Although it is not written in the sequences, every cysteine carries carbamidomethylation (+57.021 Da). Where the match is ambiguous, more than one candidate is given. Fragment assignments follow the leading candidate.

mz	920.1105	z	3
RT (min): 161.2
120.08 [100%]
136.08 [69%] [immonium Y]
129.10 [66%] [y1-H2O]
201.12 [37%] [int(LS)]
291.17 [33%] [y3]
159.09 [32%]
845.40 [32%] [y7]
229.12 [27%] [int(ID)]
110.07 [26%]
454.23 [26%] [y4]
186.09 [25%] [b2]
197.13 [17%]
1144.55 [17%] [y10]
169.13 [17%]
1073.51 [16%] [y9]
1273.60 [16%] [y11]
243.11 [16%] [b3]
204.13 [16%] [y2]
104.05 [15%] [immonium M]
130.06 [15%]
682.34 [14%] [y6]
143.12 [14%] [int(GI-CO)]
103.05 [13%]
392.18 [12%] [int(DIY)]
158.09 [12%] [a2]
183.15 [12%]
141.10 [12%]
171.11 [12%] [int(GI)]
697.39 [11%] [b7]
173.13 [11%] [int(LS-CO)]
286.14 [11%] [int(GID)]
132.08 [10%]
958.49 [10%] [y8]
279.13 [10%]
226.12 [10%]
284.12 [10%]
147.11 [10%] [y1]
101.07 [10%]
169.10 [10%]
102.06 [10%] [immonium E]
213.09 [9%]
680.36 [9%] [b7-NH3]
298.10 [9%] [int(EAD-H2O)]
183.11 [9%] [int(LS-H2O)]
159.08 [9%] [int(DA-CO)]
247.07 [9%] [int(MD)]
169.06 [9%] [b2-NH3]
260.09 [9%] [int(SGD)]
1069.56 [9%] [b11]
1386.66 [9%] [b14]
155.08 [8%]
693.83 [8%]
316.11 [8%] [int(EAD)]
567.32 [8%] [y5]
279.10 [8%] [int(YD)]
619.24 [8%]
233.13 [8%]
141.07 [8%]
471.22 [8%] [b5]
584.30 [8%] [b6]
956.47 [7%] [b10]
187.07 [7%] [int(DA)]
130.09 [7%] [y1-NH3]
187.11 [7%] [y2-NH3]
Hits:
  NAGIDLLSGDIMDAVEADIYDLYSGK 0.99
Elemental formula: C120H188N28O44S
Calculated mass: 2757.3055 Da
Error: +1.5 ppm
Matched intensity: 66%
From protein: T-complex protein 1 subunit theta (bma-cct-8, A0A0J9Y538)
Protein positions: 477-502
Organism: Brugia malayi
Residues the ladder does not order: N1-A2, I4-D5, S8-D10, M12-A14

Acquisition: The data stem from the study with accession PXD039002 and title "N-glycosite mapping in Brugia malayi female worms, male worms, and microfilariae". The sample was prepared from Brugia malayi. Sample details: material: microfilariae; time: microfilariae; treatment: PNGase F deglycosylation in 18O water; extract: total tryptic peptides (no enrichment). Digestion was done with trypsin. The fragmentation method was HCD, and the measurements were made on Q Exactive.